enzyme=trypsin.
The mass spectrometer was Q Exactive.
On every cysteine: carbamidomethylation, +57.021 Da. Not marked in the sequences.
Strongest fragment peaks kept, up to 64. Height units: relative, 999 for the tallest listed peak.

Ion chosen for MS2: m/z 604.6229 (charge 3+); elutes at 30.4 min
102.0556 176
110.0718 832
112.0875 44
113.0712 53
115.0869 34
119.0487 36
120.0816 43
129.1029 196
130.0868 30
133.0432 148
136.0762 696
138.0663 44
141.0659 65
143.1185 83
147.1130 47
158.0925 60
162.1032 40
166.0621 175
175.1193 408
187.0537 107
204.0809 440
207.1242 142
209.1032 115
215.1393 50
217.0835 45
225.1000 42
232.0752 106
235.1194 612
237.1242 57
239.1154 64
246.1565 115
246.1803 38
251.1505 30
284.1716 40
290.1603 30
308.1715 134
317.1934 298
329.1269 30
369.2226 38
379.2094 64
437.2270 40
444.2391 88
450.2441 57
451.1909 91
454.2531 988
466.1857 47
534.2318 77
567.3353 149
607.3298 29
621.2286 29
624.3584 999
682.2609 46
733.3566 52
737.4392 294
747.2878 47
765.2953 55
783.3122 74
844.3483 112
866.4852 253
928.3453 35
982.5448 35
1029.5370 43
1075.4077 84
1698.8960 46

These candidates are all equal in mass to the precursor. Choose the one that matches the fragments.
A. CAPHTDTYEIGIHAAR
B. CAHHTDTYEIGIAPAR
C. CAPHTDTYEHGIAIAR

(A)

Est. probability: 99%
Fragment assignments: 624.3584 (y6), 454.2531 (y4), 110.0718 (imm H), 136.0762 (imm Y), 235.1194 (internal PH), 204.0809 (a2), 175.1193 (y1), 317.1934 (y3), 737.4392 (y7), 866.4852 (y8), 102.0556 (imm E), 567.3353 (y5), 133.0432 (a1), 207.1242 (internal PH-CO), 308.1715 (internal GIH), 246.1565 (y2), 209.1032 (internal HA), 232.0752 (b2), 451.1909 (internal PHTD), 1075.4077 (b9), 783.3122 (b7), 379.2094 (internal GIHA), 239.1154 (internal HT), 158.0925 (y1-NH3), 765.2953 (b7-H2O), 733.3566 (y13-H2O++), 466.1857 (b4), 682.2609 (b6), 217.0835 (internal TD), 112.0875 (imm R-NH3), 1029.5370 (y9), 437.2270 (y4-NH3), 284.1716 (y5++), 369.2226 (y7++), 329.1269 (b3), 251.1505 (internal IH), 607.3298 (y6-NH3)